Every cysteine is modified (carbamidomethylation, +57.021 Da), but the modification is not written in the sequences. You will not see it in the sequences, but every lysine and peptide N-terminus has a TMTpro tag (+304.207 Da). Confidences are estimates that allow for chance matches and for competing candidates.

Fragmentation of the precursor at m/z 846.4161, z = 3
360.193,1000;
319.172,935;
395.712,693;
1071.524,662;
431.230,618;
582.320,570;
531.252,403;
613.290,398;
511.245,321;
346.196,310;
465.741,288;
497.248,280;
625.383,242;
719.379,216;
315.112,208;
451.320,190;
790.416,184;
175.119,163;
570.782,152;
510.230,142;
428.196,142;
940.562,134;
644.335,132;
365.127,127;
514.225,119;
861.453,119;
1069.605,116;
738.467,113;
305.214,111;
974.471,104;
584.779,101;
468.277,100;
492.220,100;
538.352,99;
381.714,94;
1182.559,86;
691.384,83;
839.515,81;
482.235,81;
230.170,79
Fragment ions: 175.119 = y1+; 319.172 = y3+; 531.252 = y5+; 644.335 = y6+; 974.471 = y9+; 1071.524 = y10+; 468.277 = b1+; 582.320 = b2+; 719.379 = b3+; 360.193 = b3++; 790.416 = b4+; 395.712 = b4++; 861.453 = b5+; 431.230 = b5++; 511.245 = b6++; 584.779 = b7++; 613.290 = b8++; 514.225 = y5-NH3+; 1182.559 = y11-NH3+; 691.384 = a3+; 315.112 = internal-PGC; 365.127 = internal-CFG; 428.196 = internal-PGCL; 305.214 = cleaved tag
Likeliest peptide: YNHAACFGLQPGCLLPDGSR, 99%
Molecular formula: C104[13C]7H170N30[15N]2O32S2 | Calculated mass: 2536.2276 Da | Protein match: Neurolysin, mitochondrial (Nln, P42676) | Protein positions: 446-465 | Order not shown by the fragments: L9-Q10, G12-L14, P16-D17, G18-S19

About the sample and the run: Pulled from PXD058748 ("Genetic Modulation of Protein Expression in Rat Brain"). The sample is from Rattus norvegicus. Sample details: material: whole brain. Protein digestion was performed with trypsin. These are HCD spectra acquired on Orbitrap Fusion.